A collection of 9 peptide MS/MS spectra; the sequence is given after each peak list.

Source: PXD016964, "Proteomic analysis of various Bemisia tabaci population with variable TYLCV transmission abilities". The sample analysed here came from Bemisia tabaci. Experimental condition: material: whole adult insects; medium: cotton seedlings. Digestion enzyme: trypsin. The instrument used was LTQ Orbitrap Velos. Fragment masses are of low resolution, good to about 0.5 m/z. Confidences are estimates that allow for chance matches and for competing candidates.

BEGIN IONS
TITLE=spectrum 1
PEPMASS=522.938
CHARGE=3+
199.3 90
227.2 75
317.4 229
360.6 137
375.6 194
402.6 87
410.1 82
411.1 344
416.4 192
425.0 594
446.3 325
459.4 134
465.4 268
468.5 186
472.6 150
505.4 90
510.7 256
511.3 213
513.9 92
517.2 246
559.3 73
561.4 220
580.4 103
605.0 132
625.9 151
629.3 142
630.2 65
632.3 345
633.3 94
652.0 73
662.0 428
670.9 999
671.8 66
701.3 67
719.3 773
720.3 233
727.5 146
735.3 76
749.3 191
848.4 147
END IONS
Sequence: IIEHQQVSDAEAAR [90%]
Ions assigned:
mz,ion
446.3,y4
632.3,y6
719.3,y7
360.6,y7++
410.1,y8++
670.9,y12++
727.5,y13++
227.2,b2
749.3,b6
848.4,b7
425.0,b7++
468.5,b8++
561.4,b10++
625.9,b11++
701.3,y7-H2O
459.4,b8-H2O++
199.3,a2
633.3,y6 iso1
720.3,y7 iso1

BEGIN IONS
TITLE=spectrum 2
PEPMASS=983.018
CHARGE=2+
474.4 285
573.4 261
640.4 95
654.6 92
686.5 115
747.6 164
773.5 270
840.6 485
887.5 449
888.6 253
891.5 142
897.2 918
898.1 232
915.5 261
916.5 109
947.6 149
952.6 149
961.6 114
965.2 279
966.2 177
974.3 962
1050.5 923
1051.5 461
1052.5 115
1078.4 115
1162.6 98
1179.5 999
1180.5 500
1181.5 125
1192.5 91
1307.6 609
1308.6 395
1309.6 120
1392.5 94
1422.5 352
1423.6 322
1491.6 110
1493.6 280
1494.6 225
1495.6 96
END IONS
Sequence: ATLGEADKEYNSIVSLVR [99%]
Ions assigned:
mz,ion
474.4,y4
573.4,y5
686.5,y6
773.5,y7
887.5,y8
1050.5,y9
1179.5,y10
1307.6,y11
654.6,y11++
1422.5,y12
1493.6,y13
747.6,y13++
840.6,y15++
897.2,y16++
947.6,y17++
915.5,b9
1078.4,b10
1192.5,b11
1392.5,b13
1491.6,b14
1162.6,y10-NH3
640.4,b7-H2O or b12++
974.3,parent-H2O++
888.6,y8 iso1
916.5,b9 iso1
1051.5,y9 iso1
1180.5,y10 iso1
1308.6,y11 iso1
1423.6,y12 iso1
1494.6,y13 iso1

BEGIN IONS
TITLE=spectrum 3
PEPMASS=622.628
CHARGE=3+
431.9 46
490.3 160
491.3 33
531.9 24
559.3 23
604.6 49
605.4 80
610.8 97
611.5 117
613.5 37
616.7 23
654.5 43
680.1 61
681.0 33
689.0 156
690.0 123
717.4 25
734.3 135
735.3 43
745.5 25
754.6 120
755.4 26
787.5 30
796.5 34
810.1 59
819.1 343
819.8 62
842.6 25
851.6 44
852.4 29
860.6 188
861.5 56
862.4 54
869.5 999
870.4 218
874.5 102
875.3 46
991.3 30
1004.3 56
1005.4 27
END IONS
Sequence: KTEEAASSAEKEDSQQK [99%]
Ions assigned:
mz,ion
490.3,y4
605.4,y5
734.3,y6
991.3,y8
531.9,y9++
654.5,y12++
754.6,y14++
819.1,y15++
869.5,y16++
559.3,b5
717.4,b7
1004.3,b10
689.0,b13++
796.5,b15++
860.6,b16++ or y16-H2O++
491.3,y4 iso1
735.3,y6 iso1
1005.4,b10 iso1

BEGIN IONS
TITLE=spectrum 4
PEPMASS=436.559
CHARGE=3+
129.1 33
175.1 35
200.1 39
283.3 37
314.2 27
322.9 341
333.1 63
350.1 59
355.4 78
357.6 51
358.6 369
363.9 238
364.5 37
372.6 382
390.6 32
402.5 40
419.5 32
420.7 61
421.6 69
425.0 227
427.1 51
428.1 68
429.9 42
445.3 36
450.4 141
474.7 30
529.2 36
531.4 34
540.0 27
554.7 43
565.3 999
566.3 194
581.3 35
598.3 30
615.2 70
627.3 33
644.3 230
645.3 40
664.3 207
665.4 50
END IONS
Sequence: AKTNNDVDGFVK [99%]
Ions assigned:
mz,ion
450.4,y4
565.3,y5
664.3,y6
554.7,y10++
200.1,b2
529.2,b5
644.3,b6
322.9,b6++
372.6,b7++
581.3,b11++
129.1,y1-H2O
363.9,b7-NH3++
566.3,y5 iso1
645.3,b6 iso1
665.4,y6 iso1

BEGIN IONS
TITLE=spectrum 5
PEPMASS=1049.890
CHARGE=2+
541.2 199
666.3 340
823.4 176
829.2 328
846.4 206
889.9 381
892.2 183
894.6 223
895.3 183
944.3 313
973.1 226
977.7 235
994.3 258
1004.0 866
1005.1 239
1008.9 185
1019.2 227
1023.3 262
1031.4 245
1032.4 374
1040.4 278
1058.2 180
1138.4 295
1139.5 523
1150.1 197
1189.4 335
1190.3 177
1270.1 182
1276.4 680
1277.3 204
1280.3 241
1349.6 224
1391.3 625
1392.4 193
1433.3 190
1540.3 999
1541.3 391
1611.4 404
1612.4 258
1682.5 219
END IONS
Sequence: TDAEAAC[Methylthio]DSMNDYDLM[Oxidation]GSK [99%]
Ions assigned:
mz,ion
666.3,y6
829.2,y7
944.3,y8
1058.2,y9
1189.4,y10
1276.4,y11
1391.3,y12
1540.3,y13
1611.4,y14
1682.5,y15
1433.3,b13
541.2,b6-H2O
892.2,b9-H2O
1190.3,y10 iso1
1277.3,y11 iso1
1392.4,y12 iso1
1541.3,y13 iso1
1612.4,y14 iso1

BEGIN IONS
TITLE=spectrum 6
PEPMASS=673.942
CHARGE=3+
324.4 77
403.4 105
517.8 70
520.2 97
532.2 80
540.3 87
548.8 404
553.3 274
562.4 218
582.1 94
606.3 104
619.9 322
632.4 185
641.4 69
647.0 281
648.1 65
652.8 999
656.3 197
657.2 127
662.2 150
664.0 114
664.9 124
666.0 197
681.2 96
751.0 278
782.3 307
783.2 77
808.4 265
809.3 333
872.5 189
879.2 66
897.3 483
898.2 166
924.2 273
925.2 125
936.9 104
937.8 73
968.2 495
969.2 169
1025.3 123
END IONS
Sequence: M[Oxidation]EKDSAMDKADTC[Methylthio]EGQAK [99%]
Ions assigned:
mz,ion
532.2,y5
681.2,y6
782.3,y7
897.3,y8
968.2,y9
548.8,y10++
606.3,y11++
751.0,y14++
808.4,y15++
872.5,y16++
582.1,y16+++
936.9,y17++
520.2,b4
924.2,b8
562.4,b10++
619.9,b11++
879.2,y8-H2O
517.8,b9-H2O++
553.3,b10-H2O++
809.3,b14++ or b7
783.2,y7 iso1
898.2,y8 iso1
925.2,b8 iso1
969.2,y9 iso1

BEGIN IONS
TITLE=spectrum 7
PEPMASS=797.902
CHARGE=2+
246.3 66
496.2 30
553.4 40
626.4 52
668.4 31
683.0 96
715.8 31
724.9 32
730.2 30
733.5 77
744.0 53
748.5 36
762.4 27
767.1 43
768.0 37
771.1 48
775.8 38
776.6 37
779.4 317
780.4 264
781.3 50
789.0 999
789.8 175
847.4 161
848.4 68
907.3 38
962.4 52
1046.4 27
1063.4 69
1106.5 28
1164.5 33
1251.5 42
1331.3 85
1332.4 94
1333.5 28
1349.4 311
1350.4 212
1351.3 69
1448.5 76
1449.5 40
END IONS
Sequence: ETLSTTDTTRQDVK [99%]
Ions assigned:
mz,ion
246.3,y2
847.4,y7
962.4,y8
1063.4,y9
1164.5,y10
1251.5,y11
626.4,y11++
683.0,y12++
733.5,y13++
1106.5,b10
1349.4,b12
1448.5,b13
1046.4,y9-NH3
730.2,b7-H2O
1332.4,b12-NH3
789.0,parent-H2O++
848.4,y7 iso1
1333.5,b12-NH3 iso1
1350.4,b12 iso1
1449.5,b13 iso1

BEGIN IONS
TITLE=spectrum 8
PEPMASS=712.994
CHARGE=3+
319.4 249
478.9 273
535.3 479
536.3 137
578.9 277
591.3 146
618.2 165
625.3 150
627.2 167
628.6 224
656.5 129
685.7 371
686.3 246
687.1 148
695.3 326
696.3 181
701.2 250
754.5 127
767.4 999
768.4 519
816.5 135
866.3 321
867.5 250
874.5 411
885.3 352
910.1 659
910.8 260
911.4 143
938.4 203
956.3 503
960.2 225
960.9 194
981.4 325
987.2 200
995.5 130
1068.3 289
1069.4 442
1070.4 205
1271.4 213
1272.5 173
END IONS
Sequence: MSSFGDFIALSDVC[Methylthio]DLATAK [99%]
Ions assigned:
mz,ion
618.2,y6
767.4,y7
866.3,y8
981.4,y9
1068.3,y10
591.3,y11++
625.3,b6
885.3,b8
956.3,b9
1069.4,b10
535.3,b10++
578.9,b11++
1271.4,b12
685.7,b13++
874.5,b16++
910.1,b17++
960.9,b18++
938.4,b9-H2O
627.2,y12++ or b12-H2O++
768.4,y7 iso1
1070.4,b10 iso1
1272.5,b12 iso1

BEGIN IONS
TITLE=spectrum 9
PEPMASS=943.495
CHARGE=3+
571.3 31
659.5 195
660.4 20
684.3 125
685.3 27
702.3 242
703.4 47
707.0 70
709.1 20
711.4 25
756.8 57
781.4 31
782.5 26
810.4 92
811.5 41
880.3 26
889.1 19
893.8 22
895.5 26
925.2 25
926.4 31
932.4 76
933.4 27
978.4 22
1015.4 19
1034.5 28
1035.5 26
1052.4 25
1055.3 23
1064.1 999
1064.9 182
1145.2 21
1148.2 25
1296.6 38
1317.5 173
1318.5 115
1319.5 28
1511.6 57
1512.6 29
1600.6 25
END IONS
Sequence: IMTEAGVPPGVVNFVPADGPVFGDTITK [90%]
Ions assigned:
mz,ion
1317.5,y13
659.5,y13++
709.1,y14++
1064.1,y21++
702.3,b7
1052.4,b11
707.0,b14++
1511.6,b15
926.4,b19++
684.3,b7-H2O
685.3,b7-H2O iso1
703.4,b7 iso1
1318.5,y13 iso1
1512.6,b15 iso1